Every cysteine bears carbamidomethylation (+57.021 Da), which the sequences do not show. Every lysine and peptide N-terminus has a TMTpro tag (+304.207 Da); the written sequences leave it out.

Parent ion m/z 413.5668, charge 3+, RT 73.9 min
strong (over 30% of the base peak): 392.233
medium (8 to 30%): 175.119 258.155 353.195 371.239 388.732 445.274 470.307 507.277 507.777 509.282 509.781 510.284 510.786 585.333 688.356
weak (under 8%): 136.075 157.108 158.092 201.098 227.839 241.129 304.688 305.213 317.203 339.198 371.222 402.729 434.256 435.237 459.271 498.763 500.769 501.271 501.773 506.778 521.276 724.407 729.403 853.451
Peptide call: ERDVIM[Oxidation]R (confident, 99%)
Formula: C45[13C]7H92N14[15N]2O16S
Mass error: +1.0 ppm
Share of listed intensity explained: 55%
Cleavages seen: 5 of 6
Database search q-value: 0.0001
Precursor neutral mass: 1237.679 Da
Residues the ladder does not order: R2-D3
Peak assignments: 175.119 y1 +R | 435.237 y3 +IM[Oxidation] | 434.256 b1 +E | 353.195 b3++ +RD | 402.729 b4++ +V | 459.271 b5++ +I | 157.108 y1-H2O | 158.092 y1-NH3 | 258.155 y2-CH4SO | 371.239 y3-CH4SO | 470.307 y4-CH4SO | 585.333 y5-CH4SO | 688.356 b3-NH3 | 392.233 precursor-CH4SO+++ | 305.213 tag ion

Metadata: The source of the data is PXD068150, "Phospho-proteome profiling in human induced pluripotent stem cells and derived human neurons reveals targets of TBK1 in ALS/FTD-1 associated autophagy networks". The sample material stems from Homo sapiens. Cell pellets lysed in guanidine HCl, reduced, alkylated, LysC/trypsin digested, TMTpro 18-plex labelled and pooled; TiO2 phosphopeptide enrichment with flow-through kept; high-pH reversed-phase fractionation; Orbitrap LC-MS/MS with HCD MS2. Sample details: method: TMTpro 18-plex, Orbitrap HCD MS2. Digested with trypsin. Ion dissociation was performed by HCD.